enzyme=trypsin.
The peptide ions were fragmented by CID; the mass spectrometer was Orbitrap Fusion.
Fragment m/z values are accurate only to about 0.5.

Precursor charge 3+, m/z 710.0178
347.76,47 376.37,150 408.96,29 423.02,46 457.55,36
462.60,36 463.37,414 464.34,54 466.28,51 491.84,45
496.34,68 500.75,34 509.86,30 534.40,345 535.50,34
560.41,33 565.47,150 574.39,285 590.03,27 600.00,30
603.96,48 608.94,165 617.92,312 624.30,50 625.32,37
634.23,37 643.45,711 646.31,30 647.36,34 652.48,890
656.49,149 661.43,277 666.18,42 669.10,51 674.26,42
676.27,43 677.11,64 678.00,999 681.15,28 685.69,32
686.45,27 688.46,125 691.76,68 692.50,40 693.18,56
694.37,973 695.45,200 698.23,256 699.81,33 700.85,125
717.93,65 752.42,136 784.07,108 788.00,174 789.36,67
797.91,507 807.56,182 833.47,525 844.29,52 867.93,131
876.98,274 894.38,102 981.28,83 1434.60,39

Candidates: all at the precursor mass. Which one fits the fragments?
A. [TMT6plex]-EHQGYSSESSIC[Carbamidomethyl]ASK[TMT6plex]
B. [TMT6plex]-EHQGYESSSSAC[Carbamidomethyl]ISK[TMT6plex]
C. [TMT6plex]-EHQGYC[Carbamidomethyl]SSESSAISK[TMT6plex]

Selected: A, [TMT6plex]-EHQGYSSESSIC[Carbamidomethyl]ASK[TMT6plex]. The matched b and y ions number 24 for A, 17 for B and 13 for C.

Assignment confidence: 0.99
Ions assigned: 347.76 = y4^2, 376.37 = y1, 463.37 = y2, 464.34 = y2+i, 466.28 = b6^2, 496.34 = b2, 500.75 = b7-H2O^2, 509.86 = b7^2, 534.40 = y3, 535.50 = y3+i, 565.47 = b8-H2O^2, 574.39 = b8^2, 608.94 = b9-H2O^2, 617.92 = b9^2, 624.30 = b3, 652.48 = b10-H2O^2, 661.43 = b10^2, 694.37 = y4, 695.45 = y4+i, 717.93 = b11^2, 797.91 = b12^2, 807.56 = y5, 833.47 = b13^2, 867.93 = b14-H2O^2, 894.38 = y6, 1434.60 = b11